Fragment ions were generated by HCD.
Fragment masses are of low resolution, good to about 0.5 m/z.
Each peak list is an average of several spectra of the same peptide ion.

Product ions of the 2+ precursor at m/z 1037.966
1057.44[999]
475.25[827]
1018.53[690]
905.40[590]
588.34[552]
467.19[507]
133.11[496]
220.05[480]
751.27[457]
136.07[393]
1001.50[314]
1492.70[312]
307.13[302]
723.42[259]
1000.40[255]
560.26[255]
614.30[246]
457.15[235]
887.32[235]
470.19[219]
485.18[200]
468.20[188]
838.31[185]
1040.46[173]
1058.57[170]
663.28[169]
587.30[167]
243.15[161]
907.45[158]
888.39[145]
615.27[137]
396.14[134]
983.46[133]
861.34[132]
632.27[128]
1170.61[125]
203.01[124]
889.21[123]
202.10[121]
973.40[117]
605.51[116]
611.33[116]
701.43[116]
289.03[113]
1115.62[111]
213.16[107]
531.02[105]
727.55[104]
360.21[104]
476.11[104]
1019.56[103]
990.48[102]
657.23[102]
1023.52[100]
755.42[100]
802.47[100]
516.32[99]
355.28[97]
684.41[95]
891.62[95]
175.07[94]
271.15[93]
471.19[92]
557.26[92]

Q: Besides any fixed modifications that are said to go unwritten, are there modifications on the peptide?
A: The answer is no.

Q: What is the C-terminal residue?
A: That is asparagine (N).

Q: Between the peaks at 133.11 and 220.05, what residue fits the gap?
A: The gap is 86.94, which matches serine (S), residue mass 87.03.

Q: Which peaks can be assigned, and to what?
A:
* 133.11 = y1 +N
* 220.05 = y2 +S
* 307.13 = y3 +S
* 470.19 = y4 +Y
* 1057.44 = y9
* 1170.61 = y10 +I
* 243.15 = b2 +EL
* 485.18 = b5 +GNA
* 632.27 = b6 +F
* 905.40 = b9 +SAD
* 1018.53 = b10 +I
* 1115.62 = b11 +P
* 1492.70 = b14 +DFD
* 202.10 = y2-H2O
* 203.01 = y2-NH3
* 289.03 = y3-H2O
* 1040.46 = y9-NH3
* 396.14 = b4-H2O
* 467.19 = b5-H2O
* 614.30 = b6-H2O
* 701.43 = b7-H2O
* 887.32 = b9-H2O
* 1000.40 = b10-H2O
* 1001.50 = b10-NH3
* 457.15 = a5
* 990.48 = a10
* 136.07 = Imm-Y
* 471.19 = y4 isotope
* 1019.56 = b10 isotope
* 1058.57 = y9 isotope

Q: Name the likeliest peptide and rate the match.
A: ELGNAFSADIPDFDLYSSN
Posterior probability: 0.99

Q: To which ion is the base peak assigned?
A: m/z 1057.44 is identified as y9, representing the last 9 residues (PDFDLYSSN), charge 1+.

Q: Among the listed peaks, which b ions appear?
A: b2, b5, b6, b9, b10, b11 and b14.